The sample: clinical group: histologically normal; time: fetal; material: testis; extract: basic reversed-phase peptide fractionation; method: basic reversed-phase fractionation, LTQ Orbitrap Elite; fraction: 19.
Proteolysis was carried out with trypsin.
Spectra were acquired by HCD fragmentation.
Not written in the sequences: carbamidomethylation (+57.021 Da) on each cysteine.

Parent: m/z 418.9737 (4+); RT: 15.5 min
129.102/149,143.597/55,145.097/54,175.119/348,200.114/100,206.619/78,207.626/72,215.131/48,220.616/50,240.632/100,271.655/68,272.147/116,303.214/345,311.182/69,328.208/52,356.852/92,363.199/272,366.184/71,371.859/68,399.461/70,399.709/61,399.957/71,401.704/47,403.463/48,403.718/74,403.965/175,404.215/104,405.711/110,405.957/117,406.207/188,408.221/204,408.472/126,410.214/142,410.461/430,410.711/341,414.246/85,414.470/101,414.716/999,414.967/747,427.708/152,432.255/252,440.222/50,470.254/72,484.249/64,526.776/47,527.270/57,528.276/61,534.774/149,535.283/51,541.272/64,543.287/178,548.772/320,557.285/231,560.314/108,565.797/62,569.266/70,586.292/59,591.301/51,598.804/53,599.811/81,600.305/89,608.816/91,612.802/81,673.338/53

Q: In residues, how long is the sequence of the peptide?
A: A total of 12 residues.

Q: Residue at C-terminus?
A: Arginine, written R.

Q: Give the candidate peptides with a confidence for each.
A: (carb)-RKEEERLEQEKR - 0.99

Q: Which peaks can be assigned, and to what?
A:
mz,ion
143.597,y2-NH3++
175.119,y1
200.114,b1
207.626,y3-H2O++
220.616,b3-NH3++
271.655,y4-H2O++
272.147,y4-NH3++
303.214,y2
311.182,b2-NH3
328.208,b2
363.199,y8+++
371.859,b8+++
414.246,y3-H2O
414.470,precursor-H2O++++
414.716,precursor-NH3++++
414.967,precursor-NH3++++ M+1
427.708,b6-NH3++
432.255,y3
440.222,b3-NH3
484.249,b7-NH3++
528.276,int EERL
543.287,y4-NH3
548.772,b8-NH3++
557.285,b8++
560.314,y4
569.266,b4-NH3
586.292,b4
599.811,y9-H2O++
600.305,y9-NH3++
608.816,y9++
612.802,b9-NH3++
673.338,y10++

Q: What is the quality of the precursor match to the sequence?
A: The error is +0.3 ppm, given a calculated m/z of 418.9736.

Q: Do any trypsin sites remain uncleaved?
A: Yes: after R1, K2, R6 and K11 (4 in all).

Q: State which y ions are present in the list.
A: y1, y2, y3, y4, y8, y9 and y10.

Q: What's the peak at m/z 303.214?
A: The peak at m/z 303.214 belongs to y2, i.e. the last 2 residues (KR), charge 1+.